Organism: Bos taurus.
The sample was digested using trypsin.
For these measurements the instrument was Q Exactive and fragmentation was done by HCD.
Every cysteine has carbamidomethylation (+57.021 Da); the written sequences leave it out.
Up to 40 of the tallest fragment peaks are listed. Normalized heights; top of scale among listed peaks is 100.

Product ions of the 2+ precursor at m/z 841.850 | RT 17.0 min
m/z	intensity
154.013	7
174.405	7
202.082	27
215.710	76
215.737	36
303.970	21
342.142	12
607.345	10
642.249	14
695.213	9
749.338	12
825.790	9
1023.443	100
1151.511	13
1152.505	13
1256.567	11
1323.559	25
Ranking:
  NSSAGDGAPSSACASESK: about even, 60%
  something else: about even, 40%
Neutral mass: 1681.685 Da
Fragment annotation: 1023.443 -> y10 | 1151.511 -> y12 | 1323.559 -> y14 | 202.082 -> b2 | 342.142 -> b4-H2O | 642.249 -> b8-H2O | 1152.505 -> y12 13C